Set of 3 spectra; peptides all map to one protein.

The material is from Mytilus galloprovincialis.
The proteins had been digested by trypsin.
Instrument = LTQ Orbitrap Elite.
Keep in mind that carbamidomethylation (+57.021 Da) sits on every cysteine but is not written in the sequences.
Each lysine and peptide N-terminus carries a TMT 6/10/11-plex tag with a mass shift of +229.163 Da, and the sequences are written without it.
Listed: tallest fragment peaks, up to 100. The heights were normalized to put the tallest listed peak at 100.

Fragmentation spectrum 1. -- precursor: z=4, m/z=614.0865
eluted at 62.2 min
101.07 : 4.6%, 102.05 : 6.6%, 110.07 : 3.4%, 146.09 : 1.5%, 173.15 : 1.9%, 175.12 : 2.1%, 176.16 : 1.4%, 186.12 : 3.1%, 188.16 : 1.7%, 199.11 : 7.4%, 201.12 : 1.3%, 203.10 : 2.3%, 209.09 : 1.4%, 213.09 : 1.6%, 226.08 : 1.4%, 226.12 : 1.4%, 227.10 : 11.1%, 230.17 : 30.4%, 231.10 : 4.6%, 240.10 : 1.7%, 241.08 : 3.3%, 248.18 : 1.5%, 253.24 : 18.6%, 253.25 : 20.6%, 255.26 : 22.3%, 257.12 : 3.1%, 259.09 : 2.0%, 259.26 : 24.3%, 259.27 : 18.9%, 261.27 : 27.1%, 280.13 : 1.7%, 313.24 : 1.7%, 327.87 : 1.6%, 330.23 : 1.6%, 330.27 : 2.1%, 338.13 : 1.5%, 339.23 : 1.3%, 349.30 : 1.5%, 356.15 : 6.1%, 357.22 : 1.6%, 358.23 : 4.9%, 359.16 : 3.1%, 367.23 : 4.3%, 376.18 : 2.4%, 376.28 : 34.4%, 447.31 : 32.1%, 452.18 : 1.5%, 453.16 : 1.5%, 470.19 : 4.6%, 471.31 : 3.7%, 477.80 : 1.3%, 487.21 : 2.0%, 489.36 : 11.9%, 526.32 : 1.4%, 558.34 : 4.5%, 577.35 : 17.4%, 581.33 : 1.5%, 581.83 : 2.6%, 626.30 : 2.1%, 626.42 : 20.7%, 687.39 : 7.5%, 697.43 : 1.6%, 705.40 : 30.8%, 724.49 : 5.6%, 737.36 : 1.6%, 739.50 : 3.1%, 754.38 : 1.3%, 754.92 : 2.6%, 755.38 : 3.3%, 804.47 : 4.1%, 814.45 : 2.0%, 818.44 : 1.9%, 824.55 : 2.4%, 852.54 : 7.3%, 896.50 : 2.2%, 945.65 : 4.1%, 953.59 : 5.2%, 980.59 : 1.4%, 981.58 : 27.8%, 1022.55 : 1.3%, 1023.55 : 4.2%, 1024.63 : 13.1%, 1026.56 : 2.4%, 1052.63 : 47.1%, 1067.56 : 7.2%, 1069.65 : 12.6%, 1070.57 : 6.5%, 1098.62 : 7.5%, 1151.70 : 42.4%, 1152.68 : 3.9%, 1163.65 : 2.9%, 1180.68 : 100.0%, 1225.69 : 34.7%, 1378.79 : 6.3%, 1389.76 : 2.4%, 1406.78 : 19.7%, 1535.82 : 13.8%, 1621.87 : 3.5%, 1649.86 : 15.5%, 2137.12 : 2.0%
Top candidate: HKQEAQPEENVEEAK, 99%
Identified fragments: 101.07 is imm(Q) | 102.05 is imm(E) | 110.07 is imm(H) | 199.11 is int PE-CO | 209.09 is int PE-H2O | 226.12 is int QP | 227.10 is int PE | 230.17 is intact tag | 231.10 is int EE-CO | 241.08 is int EE-H2O | 259.09 is int EE | 327.87 is b4+++ | 338.13 is int PEE-H2O | 339.23 is a1 | 356.15 is int PEE | 367.23 is b1 | 376.28 is y1 | 447.31 is y2 | 470.19 is int PEEN | 558.34 is y3-H2O | 687.39 is y4-H2O | 705.40 is y4 | 724.49 is b2 | 804.47 is y5 | 818.44 is precursor+++ | 824.55 is a3 | 852.54 is b3 | 953.59 is a4 | 981.58 is b4 | 1024.63 is a5 | 1052.63 is b5 | 1152.68 is a6 | 1180.68 is b6 | 1378.79 is a8 | 1389.76 is b8-NH3 | 1406.78 is b8 | 1535.82 is b9 | 1621.87 is a10 | 1649.86 is b10

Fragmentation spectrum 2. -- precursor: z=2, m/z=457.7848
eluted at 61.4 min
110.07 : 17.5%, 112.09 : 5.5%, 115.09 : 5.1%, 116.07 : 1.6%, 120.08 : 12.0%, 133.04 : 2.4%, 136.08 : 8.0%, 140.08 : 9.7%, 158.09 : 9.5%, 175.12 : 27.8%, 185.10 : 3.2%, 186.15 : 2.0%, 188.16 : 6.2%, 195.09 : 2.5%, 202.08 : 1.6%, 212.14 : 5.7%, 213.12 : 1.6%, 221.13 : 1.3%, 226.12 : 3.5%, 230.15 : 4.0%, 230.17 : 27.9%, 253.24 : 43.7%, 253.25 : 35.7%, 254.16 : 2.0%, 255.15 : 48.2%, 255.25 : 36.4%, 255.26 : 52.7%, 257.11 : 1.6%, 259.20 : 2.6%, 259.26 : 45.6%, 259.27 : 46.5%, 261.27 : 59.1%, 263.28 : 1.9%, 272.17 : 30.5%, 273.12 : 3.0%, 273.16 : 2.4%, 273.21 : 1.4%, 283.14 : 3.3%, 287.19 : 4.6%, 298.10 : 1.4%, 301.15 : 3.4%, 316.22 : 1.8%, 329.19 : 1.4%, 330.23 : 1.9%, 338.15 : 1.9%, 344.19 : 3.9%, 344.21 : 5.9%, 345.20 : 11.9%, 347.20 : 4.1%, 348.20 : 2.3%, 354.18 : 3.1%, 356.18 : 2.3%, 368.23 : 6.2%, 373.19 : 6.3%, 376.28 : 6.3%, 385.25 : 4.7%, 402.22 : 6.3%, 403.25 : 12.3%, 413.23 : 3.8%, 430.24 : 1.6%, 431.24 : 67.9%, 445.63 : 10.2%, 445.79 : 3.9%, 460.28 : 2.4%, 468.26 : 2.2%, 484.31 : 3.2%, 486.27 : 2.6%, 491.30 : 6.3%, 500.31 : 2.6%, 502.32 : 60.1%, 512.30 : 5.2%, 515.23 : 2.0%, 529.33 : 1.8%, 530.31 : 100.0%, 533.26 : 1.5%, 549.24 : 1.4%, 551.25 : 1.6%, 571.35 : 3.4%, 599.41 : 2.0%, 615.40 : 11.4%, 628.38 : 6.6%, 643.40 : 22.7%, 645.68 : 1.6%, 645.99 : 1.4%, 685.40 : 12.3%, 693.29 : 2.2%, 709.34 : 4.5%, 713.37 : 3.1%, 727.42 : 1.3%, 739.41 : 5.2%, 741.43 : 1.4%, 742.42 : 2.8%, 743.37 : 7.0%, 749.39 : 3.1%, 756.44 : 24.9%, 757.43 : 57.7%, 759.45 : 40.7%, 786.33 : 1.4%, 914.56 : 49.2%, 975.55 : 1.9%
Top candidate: GGSVIPR, 98%
Identified fragments: 112.09 is imm(R-NH3) | 158.09 is y1-NH3 | 175.12 is y1 | 230.17 is intact tag | 254.16 is y2-H2O | 255.15 is y2-NH3 | 259.20 is a1 | 272.17 is y2 | 287.19 is b1 | 316.22 is a2 | 344.21 is b2 | 368.23 is y3-NH3 | 385.25 is y3 | 403.25 is a3 | 413.23 is b3-H2O | 431.24 is b3 | 502.32 is a4 | 512.30 is b4-H2O | 530.31 is b4 | 571.35 is y5 | 615.40 is a5 | 628.38 is y6 | 643.40 is b5 | 914.56 is precursor

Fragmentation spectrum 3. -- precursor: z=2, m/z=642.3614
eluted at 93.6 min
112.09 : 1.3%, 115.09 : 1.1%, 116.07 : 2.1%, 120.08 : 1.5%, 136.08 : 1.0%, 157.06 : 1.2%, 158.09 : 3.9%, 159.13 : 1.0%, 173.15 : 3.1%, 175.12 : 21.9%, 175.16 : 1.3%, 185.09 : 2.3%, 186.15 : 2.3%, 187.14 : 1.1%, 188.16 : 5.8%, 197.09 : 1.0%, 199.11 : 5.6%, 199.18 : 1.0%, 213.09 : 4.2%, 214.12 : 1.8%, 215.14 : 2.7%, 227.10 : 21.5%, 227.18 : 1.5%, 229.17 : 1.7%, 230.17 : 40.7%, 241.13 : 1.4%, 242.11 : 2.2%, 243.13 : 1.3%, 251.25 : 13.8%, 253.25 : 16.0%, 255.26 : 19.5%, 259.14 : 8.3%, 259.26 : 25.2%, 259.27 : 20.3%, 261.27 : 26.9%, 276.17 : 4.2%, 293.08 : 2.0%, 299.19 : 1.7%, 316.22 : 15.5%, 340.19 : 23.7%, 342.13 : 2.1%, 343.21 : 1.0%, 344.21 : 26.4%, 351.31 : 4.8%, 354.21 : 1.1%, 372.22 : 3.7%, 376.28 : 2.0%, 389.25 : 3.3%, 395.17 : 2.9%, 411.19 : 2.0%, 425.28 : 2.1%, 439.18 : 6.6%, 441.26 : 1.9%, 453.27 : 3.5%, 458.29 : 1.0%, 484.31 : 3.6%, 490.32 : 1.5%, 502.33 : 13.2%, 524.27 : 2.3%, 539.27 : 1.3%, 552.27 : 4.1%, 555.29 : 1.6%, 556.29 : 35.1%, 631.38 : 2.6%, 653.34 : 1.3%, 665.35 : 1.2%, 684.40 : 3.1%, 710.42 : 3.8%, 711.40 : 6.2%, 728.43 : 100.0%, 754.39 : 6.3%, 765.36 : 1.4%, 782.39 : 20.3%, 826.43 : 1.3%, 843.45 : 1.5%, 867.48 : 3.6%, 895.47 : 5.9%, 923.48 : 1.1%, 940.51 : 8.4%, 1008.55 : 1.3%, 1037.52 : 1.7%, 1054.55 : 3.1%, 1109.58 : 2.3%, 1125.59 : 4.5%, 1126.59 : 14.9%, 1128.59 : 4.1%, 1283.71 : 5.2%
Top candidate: NPDPELLTR, 99%
Identified fragments: 112.09 is imm(R-NH3) | 158.09 is y1-NH3 | 175.12 is y1 | 185.09 is int PD-CO | 187.14 is int LT-CO | 199.11 is int PE-CO | 199.18 is int LL-CO | 213.09 is int PD | 215.14 is int LT | 227.10 is int PE | 227.18 is int LL | 230.17 is intact tag | 243.13 is int EL | 259.14 is y2-NH3 | 276.17 is y2 | 316.22 is a1 | 340.19 is int PEL | 342.13 is int DPE | 344.21 is b1 | 372.22 is y3-NH3 | 389.25 is y3 | 439.18 is int PDPE | 441.26 is b2 | 453.27 is int PELL | 502.33 is y4 | 539.27 is b3-NH3 | 552.27 is int PDPEL | 556.29 is b3 | 631.38 is y5 | 653.34 is b4 | 665.35 is int PDPELL | 710.42 is y6-H2O | 711.40 is y6-NH3 | 728.43 is y6 | 754.39 is a5 | 765.36 is b5-NH3 | 782.39 is b5 | 826.43 is y7-NH3 | 843.45 is y7 | 867.48 is a6 | 895.47 is b6 | 923.48 is y8-NH3 | 940.51 is y8 | 1008.55 is b7 | 1283.71 is precursor

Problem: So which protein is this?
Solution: Neutral alpha-glucosidase AB (MGAL_10B088361, A0A8B6E2Z9).

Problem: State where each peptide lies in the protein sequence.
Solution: HKQEAQPEENVEEAK (176-190), NPDPELLTR (649-657), GGSVIPR (801-807).

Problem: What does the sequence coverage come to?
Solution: 3%, that is 31 of 938 residues.